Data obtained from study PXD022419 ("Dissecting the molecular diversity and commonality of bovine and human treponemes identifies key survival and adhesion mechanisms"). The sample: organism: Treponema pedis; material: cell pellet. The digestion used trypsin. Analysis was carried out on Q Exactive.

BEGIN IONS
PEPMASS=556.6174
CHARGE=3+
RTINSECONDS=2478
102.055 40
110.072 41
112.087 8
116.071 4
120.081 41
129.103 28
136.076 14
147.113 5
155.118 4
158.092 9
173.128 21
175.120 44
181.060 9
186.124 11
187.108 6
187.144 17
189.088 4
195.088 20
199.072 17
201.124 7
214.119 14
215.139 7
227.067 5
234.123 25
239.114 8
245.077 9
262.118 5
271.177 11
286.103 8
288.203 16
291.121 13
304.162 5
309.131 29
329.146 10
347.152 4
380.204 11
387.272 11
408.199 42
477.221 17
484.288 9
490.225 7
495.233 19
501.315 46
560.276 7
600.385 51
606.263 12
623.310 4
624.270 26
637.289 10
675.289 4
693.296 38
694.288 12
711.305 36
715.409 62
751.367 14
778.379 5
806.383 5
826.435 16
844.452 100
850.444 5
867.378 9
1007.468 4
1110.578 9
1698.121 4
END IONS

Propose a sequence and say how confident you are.
  HGNVSESIEDVNVLR	99%

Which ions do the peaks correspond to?
- y7, 844.452
- y6, 715.409
- y5, 600.385
- y4, 501.315
- y1, 175.120
- b4, 408.199
- immonium H, 110.072
- immonium E, 102.055
- b7-H2O, 693.296
- b7, 711.305
- b3, 309.131
- b6, 624.270
- internal SI-CO, 173.128
- b2, 195.088
- b5, 495.233
- b9 2+, 477.221
- y2, 288.203
- y7-H2O, 826.435
- internal NV, 214.119
- b3-H2O, 291.121
- b6-H2O, 606.263
- internal NV-CO, 186.124
- a4, 380.204
- y3, 387.272
- y2-NH3, 271.177
- internal DVN, 329.146
- internal ED, 245.077
- y4-NH3, 484.288
- y1-NH3, 158.092
- b5-H2O 2+, 239.114
- immonium R-NH3, 112.087
- internal SI, 201.124
- internal VS, 187.108
- b8-H2O, 806.383
- internal ED-H2O, 227.067
- b7-H2O 2+, 347.152

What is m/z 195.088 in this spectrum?
m/z 195.088: b2, the first 2 residues (HG), charge 1+.

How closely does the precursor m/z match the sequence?
m/z calculated: 556.6164. Resulting error: +1.7 ppm.

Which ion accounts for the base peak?
The ion at m/z 844.452 is y7, corresponding to the last 7 residues (EDVNVLR), charge 1+.